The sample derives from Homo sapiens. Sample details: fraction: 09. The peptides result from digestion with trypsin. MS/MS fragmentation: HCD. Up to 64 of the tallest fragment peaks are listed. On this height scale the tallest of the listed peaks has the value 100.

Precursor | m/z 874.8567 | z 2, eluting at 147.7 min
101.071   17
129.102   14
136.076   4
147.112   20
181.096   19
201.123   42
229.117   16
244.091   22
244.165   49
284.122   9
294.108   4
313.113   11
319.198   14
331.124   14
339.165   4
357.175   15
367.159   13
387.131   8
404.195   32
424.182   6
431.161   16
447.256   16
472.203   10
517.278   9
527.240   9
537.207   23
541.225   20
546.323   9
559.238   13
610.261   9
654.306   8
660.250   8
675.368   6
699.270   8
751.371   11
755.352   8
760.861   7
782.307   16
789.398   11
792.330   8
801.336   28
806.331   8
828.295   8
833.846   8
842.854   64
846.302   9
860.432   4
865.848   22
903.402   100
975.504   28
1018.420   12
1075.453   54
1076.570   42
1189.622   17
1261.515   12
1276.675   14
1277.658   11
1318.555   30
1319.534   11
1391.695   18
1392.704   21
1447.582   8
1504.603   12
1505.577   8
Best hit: M[+15.9949]PGEGWGDPC[+57.0215]ELC[+57.0215]PK [99%]
Mods: oxidation on M1, carbamidomethylation on C10 and carbamidomethylation on C13 | Elemental formula: C73H109N19O25S3 | Monoisotopic mass: 1747.7004 Da | Share of listed intensity explained: 56% | Bonds covered: 12 of 14 | From protein: Fibrillin-2 (FBN2, P35556) | Location: 2131-2145 | Species: Homo sapiens | Order not fixed by the main ion series: P9-E11
Ion assignments: 129.102 y1-H2O | 147.112 y1 | 181.096 b2-CH4SO | 244.091 int GEG | 244.165 y2 | 284.122 int PGE | 367.159 b4-CH4SO | 387.131 int PC[+57.0215]E | 404.195 y3 | 424.182 b5-CH4SO | 431.161 b4 | 517.278 y4 | 610.261 b6-CH4SO | 660.250 int PC[+57.0215]ELC[+57.0215] | 782.307 b8-CH4SO | 792.330 y14-H2O^2+ | 801.336 y14^2+ | 828.295 b8-H2O | 842.854 precursor-CH4SO^2+ | 846.302 b8 | 865.848 precursor-H2O^2+ | 903.402 y7 | 1018.420 y8 | 1075.453 y9 | 1261.515 y10 | 1318.555 y11 | 1447.582 y12 | 1504.603 y13